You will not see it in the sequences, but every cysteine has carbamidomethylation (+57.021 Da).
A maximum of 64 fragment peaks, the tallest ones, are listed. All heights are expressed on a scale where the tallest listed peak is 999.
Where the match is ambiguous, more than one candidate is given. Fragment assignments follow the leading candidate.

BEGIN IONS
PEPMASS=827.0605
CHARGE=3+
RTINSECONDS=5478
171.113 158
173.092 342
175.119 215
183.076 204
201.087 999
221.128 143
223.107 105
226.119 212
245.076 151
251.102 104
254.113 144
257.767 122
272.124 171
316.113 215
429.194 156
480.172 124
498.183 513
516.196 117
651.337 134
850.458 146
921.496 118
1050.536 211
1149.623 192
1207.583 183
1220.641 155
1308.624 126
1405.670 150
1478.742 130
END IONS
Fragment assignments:
AV internal 171.11
a2 173.09
b2-H2O 183.08
b2 201.09
ED internal 245.08
b3-H2O 254.11
b3 272.12
AED internal 316.11
b5-H2O 498.18
b5 516.20
y7 651.34
y9 850.46
y10 921.50
y11 1050.54
y12 1149.62
y13 1220.64
y15 1478.74
Rank 1: EAAEDLAEATEEAVEAAKATASSSK
Probability correct: 0.90
Elemental formula: C101H167N27O45; Theoretical neutral mass: 2478.1609 Da; Precursor mass error: -0.5 ppm; Intensity explained: 71%; Bonds covered: 10 of 24; Neutral mass: 2478.160 Da; Residues whose order the peaks leave open: E1-A2, E4-D5, L6-T10, A17-K18, A19-K25

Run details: This one is from Microbacterium sp. Recorded for this sample: strain: HG3. Proteins were subjected to digestion with trypsin. Instrument: Q Exactive HF.